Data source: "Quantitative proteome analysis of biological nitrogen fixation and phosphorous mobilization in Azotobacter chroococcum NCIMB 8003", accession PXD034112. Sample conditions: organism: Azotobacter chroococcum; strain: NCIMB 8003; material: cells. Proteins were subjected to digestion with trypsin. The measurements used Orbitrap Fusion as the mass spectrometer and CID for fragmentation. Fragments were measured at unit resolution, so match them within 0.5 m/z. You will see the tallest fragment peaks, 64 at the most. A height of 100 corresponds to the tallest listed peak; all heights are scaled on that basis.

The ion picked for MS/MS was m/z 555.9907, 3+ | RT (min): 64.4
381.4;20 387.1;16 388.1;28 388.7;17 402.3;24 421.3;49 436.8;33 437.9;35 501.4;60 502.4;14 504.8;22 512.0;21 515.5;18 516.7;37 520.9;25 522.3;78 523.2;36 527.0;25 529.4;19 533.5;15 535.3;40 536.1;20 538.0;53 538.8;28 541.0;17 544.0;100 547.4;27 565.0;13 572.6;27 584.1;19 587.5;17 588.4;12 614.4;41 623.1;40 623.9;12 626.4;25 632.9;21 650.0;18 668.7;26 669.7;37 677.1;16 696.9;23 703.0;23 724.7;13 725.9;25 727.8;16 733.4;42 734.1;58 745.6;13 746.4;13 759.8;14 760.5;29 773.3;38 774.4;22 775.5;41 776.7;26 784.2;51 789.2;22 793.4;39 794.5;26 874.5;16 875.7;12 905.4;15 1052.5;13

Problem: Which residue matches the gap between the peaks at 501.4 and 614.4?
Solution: The gap equals 113.0 and corresponds to leucine or isoleucine (L/I), which has a residue mass of 113.1.

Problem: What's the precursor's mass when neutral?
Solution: First m/z − 1.00728, then × 3: 1664.950 Da.

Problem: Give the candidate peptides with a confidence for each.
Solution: VTLDHPEIFLVQVR
Confidence in the match: 99%
Lower-ranked matches: -

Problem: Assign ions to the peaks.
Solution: {"402.3": "y3", "501.4": "y4", "614.4": "y5", "381.4": "y6++", "874.5": "y7", "437.9": "y7++", "677.1": "y11++", "733.4": "y12++", "784.2": "y13++", "905.4": "b8", "1052.5": "b9", "527.0": "b9++", "632.9": "b11++", "696.9": "b12++", "746.4": "b13++", "875.7": "y7 isotope"}